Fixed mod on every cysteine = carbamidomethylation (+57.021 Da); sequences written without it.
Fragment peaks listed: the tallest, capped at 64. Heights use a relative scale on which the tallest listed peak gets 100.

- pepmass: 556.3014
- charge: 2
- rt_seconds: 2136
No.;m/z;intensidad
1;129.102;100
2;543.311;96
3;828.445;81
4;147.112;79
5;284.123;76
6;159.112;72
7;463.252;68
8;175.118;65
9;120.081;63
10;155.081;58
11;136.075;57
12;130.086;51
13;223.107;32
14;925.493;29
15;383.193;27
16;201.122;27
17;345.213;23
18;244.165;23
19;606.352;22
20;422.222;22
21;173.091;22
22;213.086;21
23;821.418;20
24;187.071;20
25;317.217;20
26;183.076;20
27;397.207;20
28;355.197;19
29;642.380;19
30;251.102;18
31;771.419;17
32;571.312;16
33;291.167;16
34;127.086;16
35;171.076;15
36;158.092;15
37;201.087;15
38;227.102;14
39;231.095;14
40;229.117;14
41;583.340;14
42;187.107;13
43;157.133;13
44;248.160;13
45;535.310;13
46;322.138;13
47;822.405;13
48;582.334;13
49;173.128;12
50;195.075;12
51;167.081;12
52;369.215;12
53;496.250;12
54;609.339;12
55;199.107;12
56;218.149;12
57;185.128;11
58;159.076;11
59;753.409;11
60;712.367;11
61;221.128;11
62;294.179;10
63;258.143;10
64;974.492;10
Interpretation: SVPGEVPEGIK
Confidence: confident
Molecular formula: C49H82N12O17; Share of listed intensity explained: 46%; Bonds covered: 7 of 10; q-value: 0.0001; From protein: HMG box transcription factor BBX (Bbx, Q8VBW5); Stretches of unproven order: S1-V2, P7-E8, G9-I10
Marked peaks:
y1-H2O 129.102
y5 543.311
y8 828.445
y1 147.112
internal PGE 284.123
a2 159.112
y9(2+) 463.252
y1-NH3 130.086
y9 925.493
internal VPGE 383.193
y3 317.217
internal PEGI 397.207
y6 642.380
y7 771.419
b2 187.107
y7-H2O 753.409

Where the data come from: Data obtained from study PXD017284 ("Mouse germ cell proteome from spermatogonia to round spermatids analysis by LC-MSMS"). The sample was sourced from Mus musculus. The sample was digested using trypsin. Acquired on Q Exactive HF with HCD.